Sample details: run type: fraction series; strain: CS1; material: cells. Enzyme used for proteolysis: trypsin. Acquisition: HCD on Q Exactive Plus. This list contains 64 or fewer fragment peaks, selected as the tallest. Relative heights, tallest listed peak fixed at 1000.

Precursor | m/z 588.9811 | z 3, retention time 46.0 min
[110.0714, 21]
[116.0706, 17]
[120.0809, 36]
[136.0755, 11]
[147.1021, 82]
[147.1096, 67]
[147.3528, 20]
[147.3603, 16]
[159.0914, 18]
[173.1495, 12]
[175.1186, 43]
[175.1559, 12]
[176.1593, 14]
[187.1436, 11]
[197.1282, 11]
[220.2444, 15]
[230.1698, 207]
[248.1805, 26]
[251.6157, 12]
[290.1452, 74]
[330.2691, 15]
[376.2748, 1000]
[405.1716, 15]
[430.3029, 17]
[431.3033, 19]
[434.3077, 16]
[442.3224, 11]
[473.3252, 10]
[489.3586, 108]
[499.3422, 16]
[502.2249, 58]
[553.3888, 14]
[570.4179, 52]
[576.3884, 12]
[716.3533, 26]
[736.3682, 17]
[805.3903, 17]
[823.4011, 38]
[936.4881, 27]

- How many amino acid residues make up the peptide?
  Residue count: 13.

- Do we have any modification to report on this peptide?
  Yes, record a TMT 6/10/11-plex tag on the N-terminus and deamidation on N11.

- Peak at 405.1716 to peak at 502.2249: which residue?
  The gap equals 97.0533 and corresponds to proline (P), which has a residue mass of 97.0528.

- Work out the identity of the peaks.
  y1 +R (175.1186); y2 +D (290.1452); y3 +N[+0.9840] (405.1716); y4 +P (502.2249); y4^2+ (251.6157); y6 +TI (716.3533); b4 (736.3682); b5 +S (823.4011); b6 +L (936.4881); b5-18 (805.3903); Y immonium (136.0755); intact tag (230.1698)

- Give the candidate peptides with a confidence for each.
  {"[+229.1629]-EYVDSLITIPN[+0.9840]DR": "near certain"}

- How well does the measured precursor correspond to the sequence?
  m/z calculated: 588.9788. Resulting error: +4.0 ppm.

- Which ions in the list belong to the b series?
  b4, b5 and b6.

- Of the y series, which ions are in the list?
  y1, y2, y3, y4 and y6.